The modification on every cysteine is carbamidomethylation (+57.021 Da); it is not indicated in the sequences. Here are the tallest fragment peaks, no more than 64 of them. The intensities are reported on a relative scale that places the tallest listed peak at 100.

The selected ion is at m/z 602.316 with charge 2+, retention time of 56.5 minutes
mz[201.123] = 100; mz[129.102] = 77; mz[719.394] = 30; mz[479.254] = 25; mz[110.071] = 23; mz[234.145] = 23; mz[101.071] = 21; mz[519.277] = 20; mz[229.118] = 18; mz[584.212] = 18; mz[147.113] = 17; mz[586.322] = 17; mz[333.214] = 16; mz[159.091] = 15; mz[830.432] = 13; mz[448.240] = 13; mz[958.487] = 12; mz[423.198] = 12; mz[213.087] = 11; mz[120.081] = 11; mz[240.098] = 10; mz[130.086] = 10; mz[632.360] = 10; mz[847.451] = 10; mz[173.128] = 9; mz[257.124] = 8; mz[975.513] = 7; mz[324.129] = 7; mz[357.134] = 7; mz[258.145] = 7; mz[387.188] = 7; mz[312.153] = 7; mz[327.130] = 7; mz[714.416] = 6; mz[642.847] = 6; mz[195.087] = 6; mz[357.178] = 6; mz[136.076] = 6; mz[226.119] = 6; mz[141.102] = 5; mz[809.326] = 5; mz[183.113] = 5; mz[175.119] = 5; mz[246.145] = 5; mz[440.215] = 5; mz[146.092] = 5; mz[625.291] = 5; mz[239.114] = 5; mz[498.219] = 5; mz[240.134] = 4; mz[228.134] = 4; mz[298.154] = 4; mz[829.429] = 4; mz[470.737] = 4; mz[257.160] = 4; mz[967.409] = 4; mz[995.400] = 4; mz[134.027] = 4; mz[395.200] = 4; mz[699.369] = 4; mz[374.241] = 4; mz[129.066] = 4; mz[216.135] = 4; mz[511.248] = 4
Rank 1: DIQQSLADVSK (secure, 99%)
Calculated mass: 1202.6143 Da
Bond coverage: 9 of 10
Neutral mass: 1202.617 Da
Fragment assignments: 101.071 [imm. Q], 129.102 [y1-H2O], 130.086 [y1-NH3], 147.113 [y1], 201.123 [a2], 216.135 [y2-H2O], 229.118 [b2], 234.145 [y2], 257.124 [QQ internal], 333.214 [y3], 357.178 [b3], 387.188 [SLAD internal], 448.240 [y4], 479.254 [y9-H2O(2+)], 519.277 [y5], 632.360 [y6], 719.394 [y7], 830.432 [y8-NH3], 847.451 [y8], 958.487 [y9-NH3], 975.513 [y9]

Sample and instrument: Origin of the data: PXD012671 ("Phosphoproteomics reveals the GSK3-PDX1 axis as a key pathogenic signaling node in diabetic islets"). Species listed for the study: Homo sapiens and Mus musculus. Recorded for this sample: material: pancreatic islets. For digestion, trypsin was used. Spectra from Q Exactive, fragmentation method HCD.